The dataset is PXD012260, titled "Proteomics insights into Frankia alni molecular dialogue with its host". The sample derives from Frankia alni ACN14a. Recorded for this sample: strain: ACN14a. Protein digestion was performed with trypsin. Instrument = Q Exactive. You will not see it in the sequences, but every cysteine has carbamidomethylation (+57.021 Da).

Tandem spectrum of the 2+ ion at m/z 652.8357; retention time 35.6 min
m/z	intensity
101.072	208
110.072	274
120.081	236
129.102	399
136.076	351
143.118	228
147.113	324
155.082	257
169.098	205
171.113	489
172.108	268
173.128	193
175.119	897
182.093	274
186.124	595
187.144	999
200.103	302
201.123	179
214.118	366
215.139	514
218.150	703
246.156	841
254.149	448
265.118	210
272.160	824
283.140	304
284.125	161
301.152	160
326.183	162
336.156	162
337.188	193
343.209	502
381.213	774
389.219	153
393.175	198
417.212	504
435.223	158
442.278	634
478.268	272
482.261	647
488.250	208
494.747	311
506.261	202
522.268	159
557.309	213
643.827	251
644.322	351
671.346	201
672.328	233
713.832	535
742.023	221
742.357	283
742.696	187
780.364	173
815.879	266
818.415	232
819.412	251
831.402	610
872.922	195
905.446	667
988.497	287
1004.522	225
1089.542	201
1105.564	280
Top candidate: QATVSFNDVPAR - near certain, 99%
Modified residues: none | Chemical formula: C56H89N17O19 | Monoisotopic mass: 1303.6521 Da | Matched intensity: 39% | From protein: Acyl-CoA dehydrogenase (FRAAL0379, Q0RTP3) | Residues: 253-264 | Protein's organism: Frankia alni | Order taken from the database: Q1-A2
What each peak is: {"a1": 101.072, "immonium F": 120.081, "a2": 172.108, "y1": 175.119, "b2-H2O": 182.093, "b2": 200.103, "y2": 246.156, "int ATV-H2O": 254.149, "int ATV": 272.160, "b3-H2O": 283.140, "b3-NH3": 284.125, "b3": 301.152, "y3-NH3": 326.183, "y3": 343.209, "int TVSF": 435.223, "y4": 442.278, "y5": 557.309, "prec-H2O++": 643.827, "prec-NH3++": 644.322, "y6": 671.346, "y7": 818.415, "y8": 905.446, "y9": 1004.522, "y10": 1105.564}